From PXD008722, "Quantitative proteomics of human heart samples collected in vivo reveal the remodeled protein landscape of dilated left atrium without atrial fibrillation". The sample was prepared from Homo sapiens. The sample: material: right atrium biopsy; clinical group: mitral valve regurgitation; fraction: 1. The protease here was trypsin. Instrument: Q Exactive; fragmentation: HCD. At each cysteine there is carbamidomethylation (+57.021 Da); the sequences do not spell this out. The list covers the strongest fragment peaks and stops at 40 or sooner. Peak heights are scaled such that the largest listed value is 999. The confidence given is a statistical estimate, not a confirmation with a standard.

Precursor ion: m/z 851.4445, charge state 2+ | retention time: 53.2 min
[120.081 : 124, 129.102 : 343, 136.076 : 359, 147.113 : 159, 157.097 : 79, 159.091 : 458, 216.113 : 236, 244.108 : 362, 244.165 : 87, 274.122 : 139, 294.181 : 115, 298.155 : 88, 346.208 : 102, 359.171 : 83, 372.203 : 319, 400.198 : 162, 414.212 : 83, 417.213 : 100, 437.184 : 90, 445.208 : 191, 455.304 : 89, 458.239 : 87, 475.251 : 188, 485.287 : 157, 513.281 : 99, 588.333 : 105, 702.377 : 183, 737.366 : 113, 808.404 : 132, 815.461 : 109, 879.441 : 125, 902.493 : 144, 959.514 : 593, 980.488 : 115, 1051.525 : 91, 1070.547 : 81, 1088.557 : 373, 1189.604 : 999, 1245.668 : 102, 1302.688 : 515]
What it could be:
  GVGWLTEGSLNLEQAK	99%
Mods: none
Theoretical neutral mass: 1700.8733 Da
Matched intensity: 72%
Source protein: Nebulin-related-anchoring protein (NRAP, Q86VF7)
Position in protein: 692-707
Neutral mass: 1700.874 Da
Peak identities:
[120.081 : 124 none, 129.102 : 343 a2+, 136.076 : 359 none, 147.113 : 159 y1+, 157.097 : 79 b2+, 159.091 : 458 imm. W, 216.113 : 236 internal GW-CO, 244.108 : 362 internal GW, 244.165 : 87 none, 274.122 : 139 none, 294.181 : 115 none, 298.155 : 88 none, 346.208 : 102 y3+, 359.171 : 83 none, 372.203 : 319 a4+, 400.198 : 162 b4+, 414.212 : 83 none, 417.213 : 100 none, 437.184 : 90 none, 445.208 : 191 none, 455.304 : 89 none, 458.239 : 87 internal GWLT, 475.251 : 188 y4+, 485.287 : 157 a5+, 513.281 : 99 b5+, 588.333 : 105 y5+, 702.377 : 183 y6+, 737.366 : 113 none, 808.404 : 132 none, 815.461 : 109 y7+, 879.441 : 125 none, 902.493 : 144 y8+, 959.514 : 593 y9+, 980.488 : 115 none, 1051.525 : 91 none, 1070.547 : 81 y10-H2O+, 1088.557 : 373 y10+, 1189.604 : 999 y11+, 1245.668 : 102 none, 1302.688 : 515 y12+]